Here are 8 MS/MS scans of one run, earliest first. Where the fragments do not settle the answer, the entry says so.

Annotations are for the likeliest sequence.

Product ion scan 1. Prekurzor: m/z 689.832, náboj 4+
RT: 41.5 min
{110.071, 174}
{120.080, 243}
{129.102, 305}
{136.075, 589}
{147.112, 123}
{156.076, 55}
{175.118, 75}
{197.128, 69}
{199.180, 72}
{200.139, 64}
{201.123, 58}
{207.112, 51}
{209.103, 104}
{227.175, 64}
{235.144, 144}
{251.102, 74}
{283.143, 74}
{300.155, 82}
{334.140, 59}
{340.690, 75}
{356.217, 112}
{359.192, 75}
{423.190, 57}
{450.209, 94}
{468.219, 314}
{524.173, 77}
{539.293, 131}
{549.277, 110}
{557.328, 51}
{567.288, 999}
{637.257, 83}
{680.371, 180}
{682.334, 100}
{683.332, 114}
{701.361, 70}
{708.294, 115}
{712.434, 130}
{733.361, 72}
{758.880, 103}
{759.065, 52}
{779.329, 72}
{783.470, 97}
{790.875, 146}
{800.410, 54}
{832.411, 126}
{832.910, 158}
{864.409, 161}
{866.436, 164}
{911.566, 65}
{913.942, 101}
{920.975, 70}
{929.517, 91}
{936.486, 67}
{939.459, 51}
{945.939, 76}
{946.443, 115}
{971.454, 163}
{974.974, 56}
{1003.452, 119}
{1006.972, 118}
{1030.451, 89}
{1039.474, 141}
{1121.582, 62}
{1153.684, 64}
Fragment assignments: b(6) = 567.288, immonium Y = 136.075, b(5) = 468.219, y(1)-H2O = 129.102, immonium F = 120.080, b(7) = 680.371, immonium H = 110.071, b(9) = 866.436, y(16)-CH4SO++ = 971.454, y(14)++ = 864.409, y(14)-CH4SO++ isotope = 832.910, y(13)++ = 790.875, a(6) = 539.293, y(14)-CH4SO++ = 832.411, y(1) = 147.112, y(16)++ = 1003.452, y(15)++ isotope = 946.443, b(6)-H2O = 549.277, b(2) = 209.103, y(13)-CH4SO++ = 758.880, y(15)-CH4SO++ = 913.942, b(5)-H2O = 450.209, y(17)-NH3++ = 1030.451, int. IAD = 300.155, y(15)++ = 945.939, y(3)-CH4SO = 359.192, b(7)++ = 340.690, y(12)++ = 733.361, y(12)-CH4SO++ = 701.361, y(8)-CH4SO = 936.486, int. FDA = 334.140, y(3) = 423.190
Call: HASTAVIADYFDAEHKM(+15.99)LGFLM(+15.99)EK 70%; other 30%

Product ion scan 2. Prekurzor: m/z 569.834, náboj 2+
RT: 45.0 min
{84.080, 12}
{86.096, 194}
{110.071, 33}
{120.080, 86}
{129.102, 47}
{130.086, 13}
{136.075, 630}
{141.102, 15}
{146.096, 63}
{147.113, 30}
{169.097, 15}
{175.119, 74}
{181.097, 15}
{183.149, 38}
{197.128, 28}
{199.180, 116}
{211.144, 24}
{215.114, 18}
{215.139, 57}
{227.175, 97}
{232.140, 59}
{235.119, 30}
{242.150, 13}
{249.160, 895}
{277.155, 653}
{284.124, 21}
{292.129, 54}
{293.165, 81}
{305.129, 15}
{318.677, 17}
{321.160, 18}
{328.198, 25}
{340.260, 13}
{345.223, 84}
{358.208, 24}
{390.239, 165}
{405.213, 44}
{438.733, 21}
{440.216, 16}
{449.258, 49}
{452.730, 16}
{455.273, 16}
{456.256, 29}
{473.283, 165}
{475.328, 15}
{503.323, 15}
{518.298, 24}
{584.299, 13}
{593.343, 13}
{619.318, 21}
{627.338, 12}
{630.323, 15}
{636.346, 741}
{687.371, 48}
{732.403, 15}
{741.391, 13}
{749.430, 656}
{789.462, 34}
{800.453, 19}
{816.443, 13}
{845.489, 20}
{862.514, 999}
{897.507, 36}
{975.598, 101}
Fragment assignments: y(7) = 862.514, a(2) = 249.160, y(6) = 749.430, b(2) = 277.155, immonium Y = 136.075, immonium L/I = 86.096, b(3) = 390.239, int. LL-CO = 199.180, y(8) = 975.598, int. LL = 227.175, y(1)-H2O = 129.102, y(1) = 147.113, int. QK(+14.02)G = 328.198, y(7)-NH3 = 845.489, y(6)-NH3 = 732.403, y(1)-NH3 = 130.086, immonium K-NH3 = 84.080
Call: YLLM(+15.99)QK(+14.02)GKK 45%; YLLM(+15.99)QKGK(+14.02)K 45%; other 10%

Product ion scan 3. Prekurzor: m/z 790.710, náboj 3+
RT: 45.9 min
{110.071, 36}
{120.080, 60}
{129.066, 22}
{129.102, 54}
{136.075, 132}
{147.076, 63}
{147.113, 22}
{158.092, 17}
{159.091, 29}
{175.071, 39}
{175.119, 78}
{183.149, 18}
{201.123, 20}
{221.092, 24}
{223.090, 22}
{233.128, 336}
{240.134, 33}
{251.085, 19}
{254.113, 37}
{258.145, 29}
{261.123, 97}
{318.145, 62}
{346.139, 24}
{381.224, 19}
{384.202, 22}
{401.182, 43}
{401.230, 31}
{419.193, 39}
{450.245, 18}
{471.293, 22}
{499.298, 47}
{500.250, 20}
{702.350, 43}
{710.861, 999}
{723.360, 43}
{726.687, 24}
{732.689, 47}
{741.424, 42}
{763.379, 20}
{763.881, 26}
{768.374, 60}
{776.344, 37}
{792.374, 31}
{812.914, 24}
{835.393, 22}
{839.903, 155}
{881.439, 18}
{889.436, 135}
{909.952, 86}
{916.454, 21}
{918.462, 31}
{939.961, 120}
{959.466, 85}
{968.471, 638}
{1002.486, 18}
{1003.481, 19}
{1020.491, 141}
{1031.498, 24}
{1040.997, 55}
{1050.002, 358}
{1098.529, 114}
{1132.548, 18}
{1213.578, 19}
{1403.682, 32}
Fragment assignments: y(12)++ = 710.861, y(17)++ = 968.471, y(18)++ = 1050.002, int. PY-CO = 233.128, y(14)++ = 839.903, y(9) = 1020.491, y(15)++ = 889.436, immonium Y = 136.075, y(16)++ = 939.961, y(19)++ = 1098.529, int. PY = 261.123, y(17)-H2O++ = 959.466, y(1) = 175.119, a(2) = 147.076, int. PYG = 318.145, immonium F = 120.080, y(13)++ = 768.374, y(18)-H2O++ = 1040.997, y(19)+++ = 732.689, y(6) = 723.360, y(12)-NH3++ = 702.350, int. PYGT = 419.193, b(2) = 175.071, b(3)-H2O = 254.113, int. GTV-H2O = 240.134, y(12)-NH3 = 1403.682, int. PFR = 401.230, int. GTV = 258.145, int. YG = 221.092, int. GA = 129.066, int. TV = 201.123, y(9)-H2O isotope = 1003.481, y(4) = 450.245, y(9)-H2O = 1002.486, y(1)-NH3 = 158.092
Call: SSPYGTVE(+14.02)DPFRPAELC(+57.02)FGAR 90%

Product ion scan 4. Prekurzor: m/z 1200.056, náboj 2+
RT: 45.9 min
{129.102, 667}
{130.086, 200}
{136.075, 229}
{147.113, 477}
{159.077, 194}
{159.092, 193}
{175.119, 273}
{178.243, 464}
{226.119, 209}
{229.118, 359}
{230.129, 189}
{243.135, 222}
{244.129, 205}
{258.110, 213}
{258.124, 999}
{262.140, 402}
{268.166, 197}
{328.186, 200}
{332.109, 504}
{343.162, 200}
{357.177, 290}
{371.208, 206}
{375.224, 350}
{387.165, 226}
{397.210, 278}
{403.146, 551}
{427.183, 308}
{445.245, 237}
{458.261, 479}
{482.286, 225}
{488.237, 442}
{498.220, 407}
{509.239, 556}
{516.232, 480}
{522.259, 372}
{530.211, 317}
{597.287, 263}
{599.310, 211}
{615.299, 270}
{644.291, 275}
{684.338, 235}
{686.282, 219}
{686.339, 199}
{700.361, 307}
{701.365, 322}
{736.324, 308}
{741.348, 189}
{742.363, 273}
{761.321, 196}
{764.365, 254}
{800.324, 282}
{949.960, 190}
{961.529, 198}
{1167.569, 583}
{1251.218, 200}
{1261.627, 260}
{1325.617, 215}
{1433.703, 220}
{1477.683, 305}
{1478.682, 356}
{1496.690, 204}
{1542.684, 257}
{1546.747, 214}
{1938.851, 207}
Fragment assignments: b(2) = 258.124, y(1)-H2O = 129.102, y(4)-CH4SO = 458.261, y(1) = 147.113, y(2) = 262.140, y(4) = 522.259, y(12)-H2O = 1478.682, y(3) = 375.224, y(6)-CH4SO isotope = 701.365, y(6)-CH4SO = 700.361, int. LEN = 357.177, y(6) = 764.365, b(3) = 371.208, y(2)-H2O = 244.129, y(12) = 1496.690, y(1)-NH3 = 130.086, immonium W = 159.092, a(2) = 230.129
Call: WALENC(+57.02)KDDLEFLNQM(+15.99)IDK isolated at M+1 90%

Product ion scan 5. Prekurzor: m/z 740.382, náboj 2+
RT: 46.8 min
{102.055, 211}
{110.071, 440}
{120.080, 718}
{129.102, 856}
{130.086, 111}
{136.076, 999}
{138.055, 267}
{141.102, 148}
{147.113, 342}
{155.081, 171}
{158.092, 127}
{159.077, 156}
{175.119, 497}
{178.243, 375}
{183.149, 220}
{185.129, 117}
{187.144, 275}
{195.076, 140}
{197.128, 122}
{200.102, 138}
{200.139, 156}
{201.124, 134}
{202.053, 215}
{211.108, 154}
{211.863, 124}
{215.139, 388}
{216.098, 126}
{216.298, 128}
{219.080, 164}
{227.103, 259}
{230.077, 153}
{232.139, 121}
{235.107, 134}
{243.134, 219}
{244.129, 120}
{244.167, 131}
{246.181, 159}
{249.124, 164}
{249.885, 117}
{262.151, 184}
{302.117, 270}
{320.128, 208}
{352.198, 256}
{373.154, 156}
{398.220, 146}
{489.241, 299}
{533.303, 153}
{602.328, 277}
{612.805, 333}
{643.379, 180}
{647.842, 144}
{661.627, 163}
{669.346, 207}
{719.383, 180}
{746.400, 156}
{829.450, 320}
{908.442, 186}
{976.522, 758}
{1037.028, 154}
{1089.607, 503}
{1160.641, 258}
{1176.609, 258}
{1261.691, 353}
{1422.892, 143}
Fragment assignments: y(8) = 976.522, immonium F = 120.080, y(9) = 1089.607, y(1) = 175.119, y(11) = 1261.691, y(7) = 829.450, y(4) = 489.241, y(5) = 602.328, b(3)-H2O = 302.117, y(10) = 1160.641, b(3) = 320.128, b(2)-CH4SO = 155.081, b(2) = 219.080, b(4)-H2O = 373.154, y(1)-NH3 = 158.092
Call: AM(+15.99)TALFNIINGE(+14.02)R 85%; other 15%

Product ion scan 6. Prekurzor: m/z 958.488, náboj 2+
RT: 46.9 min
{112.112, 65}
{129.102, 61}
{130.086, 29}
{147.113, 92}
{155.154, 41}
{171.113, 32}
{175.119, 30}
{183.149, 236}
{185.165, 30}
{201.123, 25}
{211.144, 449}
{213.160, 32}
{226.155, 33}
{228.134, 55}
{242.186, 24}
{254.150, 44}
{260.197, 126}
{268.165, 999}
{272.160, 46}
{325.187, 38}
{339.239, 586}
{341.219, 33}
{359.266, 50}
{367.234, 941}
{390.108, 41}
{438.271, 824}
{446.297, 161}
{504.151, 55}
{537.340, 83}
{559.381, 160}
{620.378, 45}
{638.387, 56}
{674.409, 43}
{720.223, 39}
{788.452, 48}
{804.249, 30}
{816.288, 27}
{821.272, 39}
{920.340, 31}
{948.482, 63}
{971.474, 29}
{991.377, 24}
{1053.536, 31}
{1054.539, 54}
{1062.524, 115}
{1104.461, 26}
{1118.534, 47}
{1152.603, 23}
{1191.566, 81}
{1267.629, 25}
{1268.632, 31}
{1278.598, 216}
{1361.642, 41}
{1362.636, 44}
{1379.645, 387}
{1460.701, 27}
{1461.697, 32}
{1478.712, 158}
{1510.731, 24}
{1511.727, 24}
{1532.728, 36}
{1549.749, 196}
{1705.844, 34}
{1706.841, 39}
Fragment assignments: b(3) = 268.165, b(4) = 367.234, b(5) = 438.271, a(4) = 339.239, b(2) = 211.144, y(12) = 1379.645, a(2) = 183.149, y(11) = 1278.598, y(14) = 1549.749, y(4) = 446.297, y(5) = 559.381, y(13) = 1478.712, y(2) = 260.197, y(9) = 1062.524, y(1) = 147.113, b(6) = 537.340, y(10) = 1191.566, a(1) = 112.112, y(8) = 948.482, y(1)-H2O = 129.102, b(7) = 638.387, int. NC(+57.02)ND = 504.151, int. AGV = 228.134, y(3) = 359.266, y(7) = 788.452, int. AVT = 272.160, b(7)-H2O = 620.378, y(12)-H2O isotope = 1362.636, int. AVT-H2O = 254.150, y(6) = 674.409, y(12)-H2O = 1361.642, int. C(+57.02)ND = 390.108, y(16) isotope = 1706.841, y(14)-NH3 = 1532.728, y(16) = 1705.844, int. VI = 213.160, y(13)-NH3 = 1461.697, int. VA = 171.113, int. VI-CO = 185.165, y(1)-NH3 = 130.086, y(13)-H2O = 1460.701, int. VT = 201.123, y(2)-H2O = 242.186
Call: (+26.02)-IAGVAVTSENC(+57.02)NDLSVIK 90%

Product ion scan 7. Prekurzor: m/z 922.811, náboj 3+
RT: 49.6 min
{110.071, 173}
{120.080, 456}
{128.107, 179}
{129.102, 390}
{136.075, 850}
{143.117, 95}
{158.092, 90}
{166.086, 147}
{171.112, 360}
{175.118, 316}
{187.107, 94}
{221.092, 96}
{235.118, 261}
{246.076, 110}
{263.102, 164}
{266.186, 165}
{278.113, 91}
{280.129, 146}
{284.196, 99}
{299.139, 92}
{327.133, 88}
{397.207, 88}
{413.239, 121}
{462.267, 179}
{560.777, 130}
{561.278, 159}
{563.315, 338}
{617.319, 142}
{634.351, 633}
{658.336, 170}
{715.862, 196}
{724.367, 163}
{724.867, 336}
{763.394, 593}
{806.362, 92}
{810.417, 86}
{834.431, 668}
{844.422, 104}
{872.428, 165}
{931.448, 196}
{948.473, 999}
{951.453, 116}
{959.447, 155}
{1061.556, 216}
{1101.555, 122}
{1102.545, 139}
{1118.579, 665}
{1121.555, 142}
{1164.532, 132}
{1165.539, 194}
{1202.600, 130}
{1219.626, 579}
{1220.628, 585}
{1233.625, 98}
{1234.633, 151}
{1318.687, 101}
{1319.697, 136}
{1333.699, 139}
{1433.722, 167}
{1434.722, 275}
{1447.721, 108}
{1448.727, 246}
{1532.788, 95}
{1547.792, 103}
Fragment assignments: y(9) = 948.473, immonium Y = 136.075, y(8) = 834.431, y(11) = 1118.579, y(6) = 634.351, y(7) = 763.394, y(12) isotope = 1220.628, y(12) = 1219.626, immonium F = 120.080, int. GL = 171.112, y(5) = 563.315, b(11)++ = 724.867, y(1) = 175.118, y(14) isotope = 1434.722, int. PH = 235.118, b(11) = 1448.727, y(10) = 1061.556, y(9)-NH3 = 931.448, b(11)-H2O++ = 715.862, y(4) = 462.267, immonium H = 110.071, int. PHFYL = 658.336, y(14) = 1433.722, b(8)++ = 561.278, b(9) = 1234.633, y(6)-NH3 = 617.319, b(10) = 1333.699, b(19)++ = 1102.545, y(13) isotope = 1319.697, y(12)-NH3 = 1202.600, y(11)-NH3 = 1101.555, b(14)-H2O++ = 844.422, b(12) = 1547.792, y(13) = 1318.687, int. GL-CO = 143.117, y(15) = 1532.788, y(1)-NH3 = 158.092, b(3)-NH3 = 397.207
Call: LK(+43.01)EYPHFYLVDVTGLNAEATSSLR 45%; (+43.01)-LKEYPHFYLVDVTGLNAEATSSLR 35%; other 20%

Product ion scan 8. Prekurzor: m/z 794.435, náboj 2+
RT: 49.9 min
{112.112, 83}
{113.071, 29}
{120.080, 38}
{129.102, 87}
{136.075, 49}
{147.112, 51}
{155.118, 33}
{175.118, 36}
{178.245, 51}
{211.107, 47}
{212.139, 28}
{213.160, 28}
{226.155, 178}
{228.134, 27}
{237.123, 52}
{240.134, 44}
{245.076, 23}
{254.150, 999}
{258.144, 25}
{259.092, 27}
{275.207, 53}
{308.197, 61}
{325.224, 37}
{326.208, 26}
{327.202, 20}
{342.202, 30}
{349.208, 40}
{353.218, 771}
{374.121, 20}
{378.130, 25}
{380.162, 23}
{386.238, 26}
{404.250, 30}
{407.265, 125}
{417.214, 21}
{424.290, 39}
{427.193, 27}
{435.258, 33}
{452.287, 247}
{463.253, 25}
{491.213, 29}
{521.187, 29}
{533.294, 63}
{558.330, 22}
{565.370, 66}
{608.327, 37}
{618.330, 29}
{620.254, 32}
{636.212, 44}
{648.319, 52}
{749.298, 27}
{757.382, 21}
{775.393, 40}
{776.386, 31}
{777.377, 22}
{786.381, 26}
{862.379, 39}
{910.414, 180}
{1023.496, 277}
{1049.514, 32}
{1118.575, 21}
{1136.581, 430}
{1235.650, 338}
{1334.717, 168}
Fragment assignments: b(2) = 254.150, b(3) = 353.218, y(9) = 1136.581, y(10) = 1235.650, y(8) = 1023.496, b(4) = 452.287, y(7) = 910.414, a(2) = 226.155, y(11) = 1334.717, y(1)-H2O = 129.102, a(1) = 112.112, b(5) = 565.370, y(4) = 533.294, y(2) = 275.207, b(2)-NH3 = 237.123, y(5) = 648.319, y(1) = 147.112, int. EK-H2O = 240.134, a(4) = 424.290, immonium F = 120.080, a(3) = 325.224, b(4)-NH3 = 435.258, int. ILD = 342.202, y(3) = 404.250, y(10)++ = 618.330, int. LDFD = 491.213, int. FDEE = 521.187, int. VI = 213.160, int. EE = 259.092, y(3)-H2O = 386.238, int. DFD = 378.130, int. EK = 258.144, int. DE = 245.076, y(6)-H2O = 777.377, y(9)-H2O = 1118.575, int. DEE = 374.121
Call: (+26.02)-INVVILDFDEEKK 80%; other 20%

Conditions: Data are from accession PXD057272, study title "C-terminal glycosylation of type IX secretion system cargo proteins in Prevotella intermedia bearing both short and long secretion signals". The sample comes from Prevotella intermedia ATCC 25611 = DSM 20706. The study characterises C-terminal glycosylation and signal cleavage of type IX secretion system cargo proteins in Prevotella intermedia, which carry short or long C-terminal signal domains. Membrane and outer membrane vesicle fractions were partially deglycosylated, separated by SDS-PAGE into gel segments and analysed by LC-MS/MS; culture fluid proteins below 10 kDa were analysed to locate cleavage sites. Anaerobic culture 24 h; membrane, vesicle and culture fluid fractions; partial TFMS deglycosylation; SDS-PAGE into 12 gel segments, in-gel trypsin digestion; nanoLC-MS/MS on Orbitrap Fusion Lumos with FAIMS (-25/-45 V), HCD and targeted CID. Sample conditions: strain: ATCC 25611; medium: brain-heart infusion and tryptic soy broth with hemin, vitamin K and cysteine; time: 24 h growth. Protein digestion was performed with trypsin. For these measurements the instrument was Orbitrap Fusion Lumos.